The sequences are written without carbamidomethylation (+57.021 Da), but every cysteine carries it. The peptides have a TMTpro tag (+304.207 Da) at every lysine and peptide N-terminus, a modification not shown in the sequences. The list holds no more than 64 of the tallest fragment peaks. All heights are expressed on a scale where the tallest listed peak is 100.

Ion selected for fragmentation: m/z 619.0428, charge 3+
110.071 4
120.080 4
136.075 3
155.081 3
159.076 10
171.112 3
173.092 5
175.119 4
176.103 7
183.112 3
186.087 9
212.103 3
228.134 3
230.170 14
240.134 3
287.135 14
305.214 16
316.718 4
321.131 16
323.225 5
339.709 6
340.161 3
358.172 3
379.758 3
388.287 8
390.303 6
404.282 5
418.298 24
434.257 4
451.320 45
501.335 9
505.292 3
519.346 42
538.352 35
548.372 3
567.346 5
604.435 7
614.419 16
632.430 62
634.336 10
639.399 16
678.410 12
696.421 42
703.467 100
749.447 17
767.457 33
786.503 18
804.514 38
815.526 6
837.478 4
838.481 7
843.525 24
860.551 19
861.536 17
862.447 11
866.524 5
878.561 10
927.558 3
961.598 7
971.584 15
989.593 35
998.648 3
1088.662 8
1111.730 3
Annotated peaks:
155.081,internal-AT-H2O
159.076,internal-TG
171.112,internal-VA
173.092,internal-AT
186.087,internal-GQ
228.134,internal-QV
287.135,internal-TGQ
305.214,intact tag
339.709,y4-H2O^2+
358.172,internal-ATGQ
390.303,a1
418.298,b1
451.320,y1
501.335,b2-H2O
519.346,b2
538.352,y2
604.435,a3
614.419,b3-H2O
632.430,b3
639.399,y3
678.410,y4-H2O
696.421,y4
703.467,b4
749.447,y5-H2O
767.457,y5
786.503,b5-H2O
804.514,b5
843.525,b6-H2O
861.536,b6
866.524,y6
961.598,a7
971.584,b7-H2O
989.593,b7
1088.662,b8
Ranked matches:
1. ITIATGQVAGTSK: confident
Chemical formula: C69[13C]14H145N17[15N]4O25
Mass error: -0.3 ppm
Explained intensity: 80%
Bond coverage: 12 of 12
Precursor neutral mass: 1854.107 Da
Order taken from the database: none
Likely also present: EAELDMNEELDKK (4+, m/z 619.84): b2 505.292, b3 634.336, b5 862.447, y3 998.648, y4 1111.730

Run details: Source organism: Mus musculus. Sample conditions: material: chondrocytes; extract: total protein (unenriched); fraction: 04. Cleavage enzyme: trypsin. Spectra from Orbitrap Fusion Lumos.